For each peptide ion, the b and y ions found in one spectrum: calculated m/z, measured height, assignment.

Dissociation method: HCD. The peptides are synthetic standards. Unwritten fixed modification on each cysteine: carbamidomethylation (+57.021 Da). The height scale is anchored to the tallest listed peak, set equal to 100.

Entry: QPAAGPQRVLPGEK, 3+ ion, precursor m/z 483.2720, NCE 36
147.113 (58) y1
226.119 (10) b2
276.155 (10) y2
333.177 (17) y3
430.230 (100) y4
512.301 (19) y9++
540.812 (46) y10++
543.314 (8) y5
576.330 (21) y11++
611.849 (30) y12++
1023.595 (3) y9
1080.616 (3) y10

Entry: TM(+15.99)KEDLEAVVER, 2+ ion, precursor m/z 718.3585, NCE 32
175.119 (40) y1
249.090 (25) b2
304.162 (19) y2
377.185 (7) b3
403.230 (16) y3
502.298 (11) y4
506.228 (8) b4
573.336 (40) y5
594.317 (74) y10++
621.255 (3) b5
667.835 (11) y11++
702.378 (40) y6
734.339 (3) b6
815.462 (41) y7
930.489 (65) y8
1059.532 (100) y9
1132.555 (3) b10
1187.627 (93) y10

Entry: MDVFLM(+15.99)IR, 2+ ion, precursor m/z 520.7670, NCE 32
175.119 (10) y1
247.075 (100) b2
274.665 (1) y4++
288.203 (8) y2
346.143 (25) b3
348.199 (4) y5++
397.733 (1) y6++
435.238 (17) y3
493.212 (1) b4
548.323 (56) y4
695.391 (86) y5
794.459 (40) y6
909.486 (39) y7